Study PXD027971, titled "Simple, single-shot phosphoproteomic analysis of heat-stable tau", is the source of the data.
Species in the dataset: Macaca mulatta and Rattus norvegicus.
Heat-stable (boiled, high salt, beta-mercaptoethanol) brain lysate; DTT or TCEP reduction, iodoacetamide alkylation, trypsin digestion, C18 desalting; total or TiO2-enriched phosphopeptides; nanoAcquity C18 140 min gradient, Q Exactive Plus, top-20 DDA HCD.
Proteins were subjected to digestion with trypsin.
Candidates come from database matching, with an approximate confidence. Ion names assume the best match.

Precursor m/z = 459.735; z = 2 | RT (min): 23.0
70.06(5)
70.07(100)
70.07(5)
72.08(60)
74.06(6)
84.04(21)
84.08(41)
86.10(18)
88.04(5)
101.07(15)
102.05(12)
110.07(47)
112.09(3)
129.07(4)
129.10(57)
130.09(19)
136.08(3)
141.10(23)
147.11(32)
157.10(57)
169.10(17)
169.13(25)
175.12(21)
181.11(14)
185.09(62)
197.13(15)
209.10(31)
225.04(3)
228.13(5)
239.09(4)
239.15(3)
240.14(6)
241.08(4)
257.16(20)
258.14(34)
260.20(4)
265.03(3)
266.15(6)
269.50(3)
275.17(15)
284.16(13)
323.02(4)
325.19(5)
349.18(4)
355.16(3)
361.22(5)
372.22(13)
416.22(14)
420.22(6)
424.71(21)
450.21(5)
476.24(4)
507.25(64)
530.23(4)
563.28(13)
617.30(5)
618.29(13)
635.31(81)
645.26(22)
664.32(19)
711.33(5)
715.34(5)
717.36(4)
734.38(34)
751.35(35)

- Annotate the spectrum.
  70.07 immonium P | 72.08 immonium V | 84.04 immonium Q-NH3 | 101.07 immonium Q | 112.09 immonium R-NH3 | 157.10 a2 | 169.13 int(PV-CO) | 175.12 y1 | 185.09 b2 | 197.13 int(PV) | 228.13 int(VQ) | 266.15 b3-H2O | 284.16 b3 | 325.19 int(PVQ) | 349.18 y3 | 416.22 y8++ | 420.22 y4 | 507.25 y5 | 617.30 y6-H2O | 618.29 y6-NH3 | 635.31 y6 | 717.36 y7-NH3 | 734.38 y7

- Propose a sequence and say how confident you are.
  #1 SPVQSASSR	0.99

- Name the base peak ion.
  Ion: immonium P. m/z: 70.07. Corresponds to the immonium ion of proline.

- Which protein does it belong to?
  BAG family molecular chaperone regulator 3 (BAG3, H9ZFL5, Macaca mulatta), residues 268 to 276 (other genes whose proteins hold it: 1).

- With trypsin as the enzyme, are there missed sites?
  Zero.

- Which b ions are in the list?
  b2 and b3.